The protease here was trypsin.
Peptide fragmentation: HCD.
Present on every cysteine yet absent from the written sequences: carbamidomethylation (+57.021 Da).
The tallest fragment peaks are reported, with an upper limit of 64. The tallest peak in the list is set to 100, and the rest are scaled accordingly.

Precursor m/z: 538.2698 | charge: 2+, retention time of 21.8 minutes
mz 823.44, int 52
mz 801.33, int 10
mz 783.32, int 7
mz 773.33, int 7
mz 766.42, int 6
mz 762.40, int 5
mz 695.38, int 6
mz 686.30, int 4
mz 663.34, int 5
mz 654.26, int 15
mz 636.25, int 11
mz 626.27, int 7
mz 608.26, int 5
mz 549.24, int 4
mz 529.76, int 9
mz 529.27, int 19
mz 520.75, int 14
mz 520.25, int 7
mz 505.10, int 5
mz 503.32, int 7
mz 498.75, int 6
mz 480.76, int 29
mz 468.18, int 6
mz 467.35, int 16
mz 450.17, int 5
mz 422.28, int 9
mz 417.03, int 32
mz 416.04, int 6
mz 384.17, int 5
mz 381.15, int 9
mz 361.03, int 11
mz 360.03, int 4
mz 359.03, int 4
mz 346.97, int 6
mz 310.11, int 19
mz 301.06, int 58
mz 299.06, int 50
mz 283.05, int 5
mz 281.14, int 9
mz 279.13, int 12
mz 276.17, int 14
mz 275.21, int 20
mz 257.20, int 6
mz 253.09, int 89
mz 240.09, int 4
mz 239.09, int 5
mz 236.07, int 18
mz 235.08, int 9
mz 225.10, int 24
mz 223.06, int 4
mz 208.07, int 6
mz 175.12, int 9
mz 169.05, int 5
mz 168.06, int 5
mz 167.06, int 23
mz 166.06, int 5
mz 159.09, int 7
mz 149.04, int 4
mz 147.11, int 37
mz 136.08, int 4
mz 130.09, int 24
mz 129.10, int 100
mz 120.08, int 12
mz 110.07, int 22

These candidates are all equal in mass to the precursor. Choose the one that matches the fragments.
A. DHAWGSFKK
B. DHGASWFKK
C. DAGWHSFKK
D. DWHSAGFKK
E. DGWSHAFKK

The answer is B. b and y ions matched in the spectrum: 8 for A, 11 for B, 6 for C, 6 for D and 6 for E.

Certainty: 99%
Assignments:
- 110.07: imm(H)
- 120.08: imm(F)
- 129.10: y1-18
- 130.09: y1-17
- 147.11: y1
- 159.09: imm(W)
- 225.10: a2
- 235.08: b2-18
- 253.09: b2
- 257.20: y2-18
- 275.21: y2
- 276.17: int(FK)
- 310.11: b3
- 381.15: b4
- 422.28: y3
- 450.17: b5-18
- 468.18: b5
- 480.76: y8^2
- 529.27: precursor-18^2
- 626.27: a6
- 636.25: b6-18
- 654.26: b6
- 773.33: a7
- 783.32: b7-18
- 801.33: b7
- 823.44: y7